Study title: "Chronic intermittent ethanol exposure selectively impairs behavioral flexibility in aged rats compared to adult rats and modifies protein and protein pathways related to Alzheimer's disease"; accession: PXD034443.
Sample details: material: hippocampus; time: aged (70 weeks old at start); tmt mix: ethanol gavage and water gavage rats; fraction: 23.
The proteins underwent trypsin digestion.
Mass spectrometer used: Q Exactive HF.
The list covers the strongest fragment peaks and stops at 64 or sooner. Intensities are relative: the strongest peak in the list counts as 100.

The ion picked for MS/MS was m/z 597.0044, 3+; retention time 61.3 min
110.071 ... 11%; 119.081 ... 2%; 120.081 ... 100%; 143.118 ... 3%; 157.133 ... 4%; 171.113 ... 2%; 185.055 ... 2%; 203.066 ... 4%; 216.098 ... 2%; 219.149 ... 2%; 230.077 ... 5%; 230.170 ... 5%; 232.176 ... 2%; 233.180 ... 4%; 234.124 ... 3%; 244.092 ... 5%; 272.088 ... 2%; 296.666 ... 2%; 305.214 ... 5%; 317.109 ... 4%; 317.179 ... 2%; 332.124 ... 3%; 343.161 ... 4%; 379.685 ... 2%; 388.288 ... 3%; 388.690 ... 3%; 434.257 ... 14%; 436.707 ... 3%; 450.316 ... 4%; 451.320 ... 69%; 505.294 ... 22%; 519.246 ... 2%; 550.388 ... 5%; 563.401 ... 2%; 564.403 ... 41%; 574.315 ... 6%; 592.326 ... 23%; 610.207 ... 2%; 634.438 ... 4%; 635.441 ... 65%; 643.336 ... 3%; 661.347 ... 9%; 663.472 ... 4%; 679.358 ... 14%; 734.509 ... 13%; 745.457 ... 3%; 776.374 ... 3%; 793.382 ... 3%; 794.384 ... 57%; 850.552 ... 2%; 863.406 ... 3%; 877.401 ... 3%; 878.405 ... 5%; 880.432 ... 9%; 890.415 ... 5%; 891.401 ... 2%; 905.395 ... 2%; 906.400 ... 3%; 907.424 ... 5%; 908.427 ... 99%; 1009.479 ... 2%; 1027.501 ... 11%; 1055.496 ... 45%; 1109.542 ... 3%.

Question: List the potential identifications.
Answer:
- [+304.2071]-EASSDNFVAIK[+304.2071] [99%]

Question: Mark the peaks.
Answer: Imm-F = 120.08; VA-CO internal = 143.12; VA internal = 171.11; SD-H2O internal = 185.06; SD internal = 203.07; DN internal = 230.08; cleaved tag = 305.21; SDN internal = 317.11; b1 = 434.26; y1 = 451.32; b2 = 505.29; y2 = 564.40; b3-H2O = 574.32; b3 = 592.33; y3 = 635.44; b4-H2O = 661.35; b4 = 679.36; y4 = 734.51; b5-H2O = 776.37; b5 = 794.38; a6 = 880.43; b6-H2O = 890.42; b6-NH3 = 891.40; b6 = 908.43; a7 = 1027.50; b7 = 1055.50

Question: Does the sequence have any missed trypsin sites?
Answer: None present.

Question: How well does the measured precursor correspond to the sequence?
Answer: Theory gives m/z 597.0044; the error is then 0.0 ppm.

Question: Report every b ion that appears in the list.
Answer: b1, b2, b3, b4, b5, b6 and b7.

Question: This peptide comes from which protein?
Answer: UBX domain-containing protein 4 (Ubxn4, Q5HZY0), residues 47 to 57.